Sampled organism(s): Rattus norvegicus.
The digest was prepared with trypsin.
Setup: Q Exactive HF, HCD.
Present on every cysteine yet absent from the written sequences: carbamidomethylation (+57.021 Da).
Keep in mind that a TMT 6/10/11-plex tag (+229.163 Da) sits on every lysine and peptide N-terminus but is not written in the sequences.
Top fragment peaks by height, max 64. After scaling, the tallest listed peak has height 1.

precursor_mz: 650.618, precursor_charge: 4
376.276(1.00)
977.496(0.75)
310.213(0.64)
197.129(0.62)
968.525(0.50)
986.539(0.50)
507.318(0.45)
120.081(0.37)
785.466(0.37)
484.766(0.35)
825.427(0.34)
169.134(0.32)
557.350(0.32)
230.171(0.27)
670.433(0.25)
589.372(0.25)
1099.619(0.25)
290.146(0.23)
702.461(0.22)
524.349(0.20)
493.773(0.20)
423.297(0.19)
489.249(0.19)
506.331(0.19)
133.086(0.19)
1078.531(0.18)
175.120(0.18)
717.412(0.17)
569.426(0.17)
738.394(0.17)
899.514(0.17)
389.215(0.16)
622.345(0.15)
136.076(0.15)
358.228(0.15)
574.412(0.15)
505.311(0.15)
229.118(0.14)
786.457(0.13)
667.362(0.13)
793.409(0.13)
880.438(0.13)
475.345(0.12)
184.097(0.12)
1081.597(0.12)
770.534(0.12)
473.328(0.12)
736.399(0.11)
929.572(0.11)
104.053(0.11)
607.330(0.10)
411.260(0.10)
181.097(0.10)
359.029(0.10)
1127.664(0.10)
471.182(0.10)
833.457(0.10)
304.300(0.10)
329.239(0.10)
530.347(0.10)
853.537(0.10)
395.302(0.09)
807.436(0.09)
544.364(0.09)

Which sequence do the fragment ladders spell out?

The precursor m/z of 650.618 at charge 4+ translates to a neutral mass of 2598.443 Da.

From the C-terminus, the y series, with water plus one proton (19.018) as its origin:
y1 376.276: +357.258 = K(+229.16)
y2 507.318: +131.042 = M
y3 622.345: +115.027 = D
y5 793.409: +171.064 = a gap consistent with G + N
y6 880.438: +87.029 = S
y7 977.496: +97.058 = P
y8 1078.531: +101.035 = T
Difference between MH+ and the last y ion: 1520.92 = a gap (residues unknown)

b ions: N-terminus first, starting mass one proton (1.007):
b1 329.239: +328.232 = V with the terminal +229.16
b3 557.350: +228.111 = a gap consistent with D + L/I, or E + V, or M + P
b4 670.433: +113.083 = L/I
b5 785.466: +115.033 = D
b6 899.514: +114.048 = N
b7 986.539: +87.025 = S
b8 1099.619: +113.080 = L/I

Between the cleavages of b 1099.619 and y 1078.531, by the precursor mass: 422.31 = a gap (residues unknown)

From these steps alone: V[gap 228.111]LDNSL[gap 422.31]TPS[gap 171.064]DMK. L = Leu or Ile.

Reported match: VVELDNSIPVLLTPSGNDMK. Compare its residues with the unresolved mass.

Gap 228.111 -> VE (228.111)
Gap 422.31 -> PVLL (422.289)
Gap 171.064 -> GN (171.064)
Whole peptide: calculated 2598.434 Da, measured 2598.443.

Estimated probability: 0.99
Peaks accounted for: 104.053: immonium M, 169.134: int. PV-CO, 197.129: int. PV, 229.118: int. VE, 230.171: whole tag, 310.213: int. IPV, 329.239: b1, 376.276: y1, 423.297: int. IPVL, 471.182: int. PSGND, 489.249: y7²⁺, 507.318: y2, 524.349: int. PVLLT, 557.350: b3, 622.345: y3, 670.433: b4, 785.466: b5, 793.409: y5, 880.438: y6, 899.514: b6, 968.525: b7-H2O, 977.496: y7, 986.539: b7, 1078.531: y8, 1081.597: b8-H2O, 1099.619: b8